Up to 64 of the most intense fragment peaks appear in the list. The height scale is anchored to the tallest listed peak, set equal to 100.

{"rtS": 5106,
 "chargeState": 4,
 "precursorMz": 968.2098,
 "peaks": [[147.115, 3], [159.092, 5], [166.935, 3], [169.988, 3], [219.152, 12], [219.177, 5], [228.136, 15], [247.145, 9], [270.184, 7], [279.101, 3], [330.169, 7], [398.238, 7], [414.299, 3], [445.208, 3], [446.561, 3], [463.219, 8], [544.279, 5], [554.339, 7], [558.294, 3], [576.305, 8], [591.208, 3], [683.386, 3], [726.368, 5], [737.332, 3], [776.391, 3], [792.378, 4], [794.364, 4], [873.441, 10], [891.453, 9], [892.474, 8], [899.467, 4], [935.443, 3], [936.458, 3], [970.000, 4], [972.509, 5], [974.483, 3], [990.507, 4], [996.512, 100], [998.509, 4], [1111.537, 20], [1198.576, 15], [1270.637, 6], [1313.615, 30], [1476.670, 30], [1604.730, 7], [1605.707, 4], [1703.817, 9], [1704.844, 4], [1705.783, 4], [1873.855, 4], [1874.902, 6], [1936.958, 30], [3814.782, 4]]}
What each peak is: 147.115: y(1)+ +K, 554.339: y(4)+ +FFL, 683.386: y(5)+ +E, 899.467: y(7)+ +TD, 996.512: y(8)+ +P, 1111.537: y(9)+ +D, 1198.576: y(10)+ +S, 1313.615: y(11)+ +N[Deamidated], 1476.670: y(12)+ +Y, 1604.730: y(13)+ +Q, 1703.817: y(14)+ +V, 1873.855: y(16)+ +GL, 247.145: b(2)+ +FV, 463.219: b(4)+ +SE, 576.305: b(5)+ +I, 891.453: b(8)+ +VDT, 990.507: b(9)+ +V, 794.364: y(13)-NH3++, 445.208: b(4)-H2O+, 558.294: b(5)-H2O+, 873.441: b(8)-H2O+, 972.509: b(9)-H2O+, 219.152: a(2)+, 228.136: internal QV, 270.184: internal VGL, 279.101: internal YN[Deamidated], 330.169: internal SEI
ID: FVSEIVDTVYEDGDSIQVGLVQYN[Deamidated]SDPTDEFFLK
How sure: highly likely
Precursor error: +0.2 ppm
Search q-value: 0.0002
Taxon: Homo sapiens
Precursor neutral mass: 3868.810 Da

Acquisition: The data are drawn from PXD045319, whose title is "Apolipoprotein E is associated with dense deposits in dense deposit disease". Species of origin: Homo sapiens. Experimental condition: material: laser-microdissected glomeruli (FFPE kidney biopsy); clinical group: C3 glomerulonephritis. The proteins had been digested by trypsin.